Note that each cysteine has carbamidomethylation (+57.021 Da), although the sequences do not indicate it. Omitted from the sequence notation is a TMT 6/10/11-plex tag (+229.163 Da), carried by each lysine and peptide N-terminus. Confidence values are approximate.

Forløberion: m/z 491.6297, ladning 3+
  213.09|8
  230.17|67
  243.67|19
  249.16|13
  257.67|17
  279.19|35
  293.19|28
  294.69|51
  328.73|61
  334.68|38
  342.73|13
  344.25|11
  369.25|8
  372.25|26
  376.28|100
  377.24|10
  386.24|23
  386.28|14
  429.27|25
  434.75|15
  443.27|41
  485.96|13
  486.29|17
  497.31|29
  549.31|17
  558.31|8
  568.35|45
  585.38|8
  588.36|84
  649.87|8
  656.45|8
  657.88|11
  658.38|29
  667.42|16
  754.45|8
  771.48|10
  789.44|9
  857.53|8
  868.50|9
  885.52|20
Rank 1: RQAVSNPDK 0.99
Intensity explained: 71%
From protein: Chaperone protein DnaK (dnaK, B8FUN4)
Residues: 56-64
Protein's organism: Desulfitobacterium hafniense
Observed mass: 1471.867 Da
Peak annotations: y1 = 376.28, y3 = 588.36, cleaved tag = 230.17, y3 2+ = 294.69, b3-NH3 = 568.35, b6 2+ = 443.27, b2-NH3 = 497.31, b3 2+ = 293.19, b5 2+ = 386.24, b6 = 885.52, b8 2+ = 549.31, prec-NH3 3+ isotope = 486.29, b2 2+ = 257.67, b4-NH3 = 667.42, b6-NH3 2+ = 434.75, b1 = 386.28, b4 2+ = 342.73, prec-NH3 3+ = 485.96, b2-NH3 2+ = 249.16, b5 = 771.48, b5-H2O 2+ = 377.24, y5 = 789.44, b6-NH3 = 868.50, b5-NH3 = 754.45, a6 = 857.53, b3 = 585.38, int PD = 213.09

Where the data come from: The biological source of the sample is Desulfitobacterium hafniense DCB-2. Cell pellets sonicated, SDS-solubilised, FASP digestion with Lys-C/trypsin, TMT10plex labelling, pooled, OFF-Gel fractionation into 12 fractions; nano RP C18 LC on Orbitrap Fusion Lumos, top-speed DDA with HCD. The digesting enzyme was trypsin. Acquisition: HCD on Orbitrap Fusion Lumos.